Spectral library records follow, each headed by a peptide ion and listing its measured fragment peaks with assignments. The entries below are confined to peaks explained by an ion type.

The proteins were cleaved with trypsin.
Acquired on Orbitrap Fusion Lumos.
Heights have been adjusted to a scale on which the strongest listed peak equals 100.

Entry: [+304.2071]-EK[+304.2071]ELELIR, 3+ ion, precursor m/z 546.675
175.119  49 y_1;
271.177  9 y_2-NH3;
288.204  7 y_2;
305.216  5 whole tag;
384.263  5 y_3-NH3;
401.288  32 y_3;
433.784  12 b_2^2+;
434.258  11 b_1;
498.305  35 b_3^2+;
530.331  6 y_4;
554.847  26 b_4^2+;
602.884  10 y_7^2+;
619.370  100 b_5^2+;
643.413  24 y_5;
667.404  7 b_6-NH3^2+;
675.912  48 b_6^2+
Assignment confidence: 0.99

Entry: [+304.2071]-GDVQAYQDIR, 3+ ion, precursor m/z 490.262
136.075  20 Y immonium;
175.119  14 y_1;
244.092  4 int(QD);
271.177  3 y_2-NH3;
288.203  48 y_2;
292.129  2 int(YQ);
305.215  4 whole tag;
339.167  2 y_5-NH3^2+;
362.237  5 b_1;
403.229  11 y_3;
477.263  100 b_2;
514.262  6 y_4-NH3;
531.287  18 y_4;
548.335  6 a_3;
576.332  35 b_3;
676.391  2 a_4;
694.350  26 y_5;
704.391  11 b_4;
758.401  3 b_5-NH3;
765.387  30 y_6;
775.423  7 b_5;
876.422  9 y_7-NH3;
893.448  3 y_7
Assignment confidence: 0.99

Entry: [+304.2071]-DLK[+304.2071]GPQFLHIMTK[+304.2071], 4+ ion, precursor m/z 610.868
110.071  67 H immonium;
305.215  22 whole tag;
451.320  100 y_1;
483.316  32 b_3^2+;
511.828  32 b_4^2+;
552.368  30 y_2;
624.384  44 b_6^2+;
683.409  52 y_3;
697.919  42 b_7^2+;
754.460  52 b_8^2+;
796.491  16 y_4;
933.553  11 y_5
Assignment confidence: 0.99

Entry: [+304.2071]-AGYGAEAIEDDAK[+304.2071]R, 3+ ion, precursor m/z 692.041
304.211  6 y_2^2+;
305.214  58 whole tag;
339.732  23 y_3^2+;
348.257  22 a_1;
376.251  100 b_1;
397.247  32 y_4^2+;
433.274  8 b_2;
454.759  8 y_5^2+;
596.336  11 b_3;
653.359  13 b_4;
678.458  14 y_3;
724.394  15 b_5;
739.891  9 y_11^2+;
793.489  13 y_4;
821.423  7 y_12^2+;
849.932  24 y_13^2+;
853.436  18 b_6;
924.469  14 b_7;
1037.554  19 b_8;
1150.642  12 y_7;
1221.687  16 y_8;
1281.630  11 b_10;
1350.722  9 y_9;
1396.659  7 b_11;
1478.776  14 y_11;
1698.866  5 y_13
Assignment confidence: 0.99